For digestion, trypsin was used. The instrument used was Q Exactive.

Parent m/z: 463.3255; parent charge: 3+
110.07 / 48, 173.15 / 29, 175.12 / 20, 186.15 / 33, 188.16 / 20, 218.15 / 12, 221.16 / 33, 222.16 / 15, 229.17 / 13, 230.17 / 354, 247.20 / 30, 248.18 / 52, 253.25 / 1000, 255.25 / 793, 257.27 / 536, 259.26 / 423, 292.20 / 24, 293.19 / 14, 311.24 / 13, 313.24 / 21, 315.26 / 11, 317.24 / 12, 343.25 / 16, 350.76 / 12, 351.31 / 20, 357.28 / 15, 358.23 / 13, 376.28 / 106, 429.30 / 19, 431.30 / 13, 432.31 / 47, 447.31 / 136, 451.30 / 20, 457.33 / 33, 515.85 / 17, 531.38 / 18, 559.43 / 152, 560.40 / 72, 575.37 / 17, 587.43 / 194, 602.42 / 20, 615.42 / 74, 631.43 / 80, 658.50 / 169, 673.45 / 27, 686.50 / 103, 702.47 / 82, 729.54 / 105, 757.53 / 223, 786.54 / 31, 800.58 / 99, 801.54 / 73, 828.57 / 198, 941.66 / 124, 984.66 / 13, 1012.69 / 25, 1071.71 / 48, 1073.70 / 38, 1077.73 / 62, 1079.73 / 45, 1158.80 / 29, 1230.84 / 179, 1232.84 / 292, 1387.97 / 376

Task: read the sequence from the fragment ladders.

The neutral mass of the precursor (m/z 463.3255, 3+) is 1386.955 Da.

The y series is read from the C-terminus and starts from water plus a proton (19.018):
y1 376.28: +357.26 = K(+229.16)
y2 447.31: +71.03 = A
y3 560.40: +113.09 = L/I
y4 631.43: +71.03 = A
y5 702.47: +71.04 = A
y6 801.54: +99.07 = V
Delta (MH+ - last y): 586.42 = K(+229.16) with the terminal +229.16

Starting from a proton (1.007), the b series reads from the N-terminus:
b1 587.43: +586.42 = K(+229.16) with the terminal +229.16
b2 686.50: +99.07 = V
b3 757.53: +71.03 = A
b4 828.57: +71.04 = A
b5 941.66: +113.09 = L/I
b6 1012.69: +71.03 = A
Going from the last b ion to the whole peptide (MH+ minus water): 357.26 = K(+229.16)

The peptide assignment is (tmt)-K(tmt)VAALAK(tmt), for which the calculated mass is 1386.953 Da. These steps cannot tell L from I.

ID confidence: confident
Peak labels:
mz,ion
230.17,cleaved tag
376.28,y1
429.30,y2-18
447.31,y2
559.43,a1
560.40,y3
587.43,b1
631.43,y4
658.50,a2
686.50,b2
702.47,y5
729.54,a3
757.53,b3
800.58,a4
801.54,y6
828.57,b4
941.66,b5
1012.69,b6
1387.97,prec